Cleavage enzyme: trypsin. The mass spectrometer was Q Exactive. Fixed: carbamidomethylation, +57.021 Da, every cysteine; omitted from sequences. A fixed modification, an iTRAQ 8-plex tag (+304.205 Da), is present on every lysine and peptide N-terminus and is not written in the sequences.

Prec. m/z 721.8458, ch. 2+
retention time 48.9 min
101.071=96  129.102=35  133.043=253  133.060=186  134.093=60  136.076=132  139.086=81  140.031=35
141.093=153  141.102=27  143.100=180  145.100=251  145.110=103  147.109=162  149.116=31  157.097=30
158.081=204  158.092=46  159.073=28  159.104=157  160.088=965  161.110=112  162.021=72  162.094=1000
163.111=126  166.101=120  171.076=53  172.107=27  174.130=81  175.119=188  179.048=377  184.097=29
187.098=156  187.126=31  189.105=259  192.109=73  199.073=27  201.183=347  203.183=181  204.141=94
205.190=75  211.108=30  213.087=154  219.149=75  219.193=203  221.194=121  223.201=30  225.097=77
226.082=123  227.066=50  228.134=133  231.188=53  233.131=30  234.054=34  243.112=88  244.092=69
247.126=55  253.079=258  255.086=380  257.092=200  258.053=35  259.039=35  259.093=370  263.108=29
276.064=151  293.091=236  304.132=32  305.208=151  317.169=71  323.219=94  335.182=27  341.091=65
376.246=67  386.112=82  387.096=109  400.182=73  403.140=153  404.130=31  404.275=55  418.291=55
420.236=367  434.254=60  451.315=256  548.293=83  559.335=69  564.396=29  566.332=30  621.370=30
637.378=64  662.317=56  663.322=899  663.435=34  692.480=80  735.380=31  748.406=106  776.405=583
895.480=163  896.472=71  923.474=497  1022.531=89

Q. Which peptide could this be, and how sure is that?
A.
1. DQDLFVQNC | 0.99

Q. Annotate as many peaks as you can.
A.
- b3, 663.322
- b4, 776.405
- b5, 923.474
- y1, 179.048
- b1, 420.236
- Imm-C(cam), 133.043
- y2, 293.091
- a5, 895.480
- y3-H2O, 403.140
- y2-NH3, 276.064
- a4, 748.406
- Imm-Q, 101.071
- b6, 1022.531
- b2, 548.293
- y3-NH3, 404.130

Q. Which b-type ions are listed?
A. b1, b2, b3, b4, b5 and b6.